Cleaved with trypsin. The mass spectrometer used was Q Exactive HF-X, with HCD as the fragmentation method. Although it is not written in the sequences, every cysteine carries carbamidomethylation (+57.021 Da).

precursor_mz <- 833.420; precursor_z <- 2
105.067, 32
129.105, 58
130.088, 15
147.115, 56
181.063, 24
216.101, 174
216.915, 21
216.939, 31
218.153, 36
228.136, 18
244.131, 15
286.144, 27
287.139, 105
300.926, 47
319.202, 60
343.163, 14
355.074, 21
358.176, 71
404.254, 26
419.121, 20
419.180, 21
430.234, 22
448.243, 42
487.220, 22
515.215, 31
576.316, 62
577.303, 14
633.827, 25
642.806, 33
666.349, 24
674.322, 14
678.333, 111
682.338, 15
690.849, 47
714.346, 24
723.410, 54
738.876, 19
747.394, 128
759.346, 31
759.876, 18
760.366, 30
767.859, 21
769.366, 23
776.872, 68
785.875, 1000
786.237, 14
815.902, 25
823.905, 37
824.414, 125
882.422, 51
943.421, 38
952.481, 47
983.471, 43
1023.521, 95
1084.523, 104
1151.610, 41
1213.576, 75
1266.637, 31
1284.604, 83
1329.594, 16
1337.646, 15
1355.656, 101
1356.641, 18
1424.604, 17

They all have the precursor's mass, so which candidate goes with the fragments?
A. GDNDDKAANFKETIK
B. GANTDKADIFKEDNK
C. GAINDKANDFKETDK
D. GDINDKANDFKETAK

D
The counts of b and y ions that match are 3 for A, 3 for B, 4 for C and 19 for D.

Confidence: 99%
Ions assigned: y1-H2O 129.105, y1-NH3 130.088, y1 147.115, y2 218.153, b3 286.144, y3 319.202, int. DIN 343.163, int. NDK 358.176, y4-H2O 430.234, y4 448.243, a5 487.220, b5 515.215, y10++ 576.316, y11++ 633.827, b12++ 674.322, y12-NH3++ 682.338, y12++ 690.849, b7 714.346, y6 723.410, y13-NH3++ 738.876, y13++ 747.394, b14++ 760.366, p-H2O++ 824.414, b9 943.421, y8 952.481, y9 1023.521, y10 1151.610, y11 1266.637